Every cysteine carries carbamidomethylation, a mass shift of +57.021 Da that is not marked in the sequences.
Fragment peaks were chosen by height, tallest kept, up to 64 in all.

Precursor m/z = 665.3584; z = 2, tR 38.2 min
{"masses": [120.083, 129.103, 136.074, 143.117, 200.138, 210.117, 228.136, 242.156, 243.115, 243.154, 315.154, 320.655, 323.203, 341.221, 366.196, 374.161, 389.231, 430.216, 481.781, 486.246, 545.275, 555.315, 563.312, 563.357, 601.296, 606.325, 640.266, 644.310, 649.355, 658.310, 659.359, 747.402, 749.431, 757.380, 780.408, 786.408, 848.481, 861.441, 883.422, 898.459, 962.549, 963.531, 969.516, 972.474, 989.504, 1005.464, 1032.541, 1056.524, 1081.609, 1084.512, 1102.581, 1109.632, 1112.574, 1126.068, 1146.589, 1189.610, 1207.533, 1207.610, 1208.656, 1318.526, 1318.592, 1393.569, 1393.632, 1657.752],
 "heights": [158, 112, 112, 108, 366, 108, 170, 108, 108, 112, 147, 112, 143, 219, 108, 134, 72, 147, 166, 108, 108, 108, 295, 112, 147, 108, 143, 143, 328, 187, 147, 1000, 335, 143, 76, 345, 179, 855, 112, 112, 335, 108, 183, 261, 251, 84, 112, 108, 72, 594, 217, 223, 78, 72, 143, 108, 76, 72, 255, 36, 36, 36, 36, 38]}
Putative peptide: NLLQNPSPYGVK (0.90)
Formula: C60H96N16O18; Bonds covered: 5 of 11; Neutral mass: 1328.702 Da; Stretches of unproven order: N1-L2, P6-S7, P8-K12
Ion assignments:
mz,ion
129.103,y1-H2O
136.074,immonium Y
200.138,a2
228.136,b2
323.203,b3-H2O
341.221,b3
486.246,y9-H2O²⁺
563.312,y5
601.296,int. PSPYGV
747.402,y7
861.441,y8
972.474,y9-NH3
989.504,y9
1102.581,y10

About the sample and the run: Sample organism: Cyprinus carpio. The sample: material: skin mucus; treatment: non-exposed control; group: non-exposed control. The protease here was trypsin. The mass spectrometer used for acquisition was TripleTOF 5600.